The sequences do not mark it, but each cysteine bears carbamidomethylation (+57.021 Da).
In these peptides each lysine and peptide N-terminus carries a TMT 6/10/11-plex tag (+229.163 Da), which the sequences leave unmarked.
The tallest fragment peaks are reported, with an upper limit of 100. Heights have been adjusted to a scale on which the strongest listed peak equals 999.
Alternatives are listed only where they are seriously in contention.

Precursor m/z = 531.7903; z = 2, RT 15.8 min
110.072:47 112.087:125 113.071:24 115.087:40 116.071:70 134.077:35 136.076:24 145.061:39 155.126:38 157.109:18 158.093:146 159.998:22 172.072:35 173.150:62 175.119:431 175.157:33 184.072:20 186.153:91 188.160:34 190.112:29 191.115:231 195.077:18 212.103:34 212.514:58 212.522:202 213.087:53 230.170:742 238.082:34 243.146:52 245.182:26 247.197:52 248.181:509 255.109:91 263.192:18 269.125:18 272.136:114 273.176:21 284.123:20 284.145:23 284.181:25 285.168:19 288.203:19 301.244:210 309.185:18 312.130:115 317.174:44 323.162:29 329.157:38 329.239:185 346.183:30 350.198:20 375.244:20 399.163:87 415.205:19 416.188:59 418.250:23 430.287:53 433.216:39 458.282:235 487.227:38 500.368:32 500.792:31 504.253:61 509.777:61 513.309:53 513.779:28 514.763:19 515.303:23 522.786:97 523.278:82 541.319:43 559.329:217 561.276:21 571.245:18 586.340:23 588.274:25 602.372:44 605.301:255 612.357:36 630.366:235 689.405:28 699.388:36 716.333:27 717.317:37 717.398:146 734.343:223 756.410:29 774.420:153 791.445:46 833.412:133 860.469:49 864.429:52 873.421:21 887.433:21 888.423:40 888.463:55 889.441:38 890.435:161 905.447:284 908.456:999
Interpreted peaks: 112.087 = imm R-NH3; 157.109 = y(1)-H2O; 158.093 = y(1)-NH3; 175.119 = y(1); 230.170 = cleaved tag; 272.136 = y(2)-NH3; 301.244 = a(1); 329.157 = y(3)-NH3; 329.239 = b(1); 346.183 = y(3); 415.205 = y(4)-H2O; 416.188 = y(4)-NH3; 430.287 = a(2); 433.216 = y(4); 458.282 = b(2); 487.227 = y(5)-NH3; 504.253 = y(5); 522.786 = p-H2O++; 523.278 = p-NH3++; 541.319 = b(3)-H2O; 559.329 = b(3); 588.274 = y(6)-NH3; 602.372 = a(4); 605.301 = y(6); 612.357 = b(4)-H2O; 630.366 = b(4); 689.405 = a(5); 699.388 = b(5)-H2O; 716.333 = y(7)-H2O; 717.317 = y(7)-NH3; 717.398 = b(5); 734.343 = y(7); 756.410 = b(6)-H2O; 774.420 = b(6); 860.469 = a(7); 888.463 = b(7)
Potential peptides:
1. VETASGNR (prob. 0.99)
Monoisotopic mass: 1061.5668 Da; Intensity explained: 49%; Cleavages seen: 7 of 7; From protein: Nucleotide-binding protein Synpcc7942_0865 (Synpcc7942_0865, Q31PX4); Residues: 85-92; Precursor neutral mass: 1061.566 Da

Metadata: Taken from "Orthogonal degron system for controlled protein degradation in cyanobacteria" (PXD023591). The sample was taken from Synechococcus elongatus PCC 7942 = FACHB-805. Conditions of this sample: strain: PCC 7942; method: TMT labelling, nanoLC-MS/MS Q Exactive HF-X, HCD DDA; mixed conditions: uninduced, 2 h induced, 4 h induced degron system (3 replicates each). The protease here was trypsin.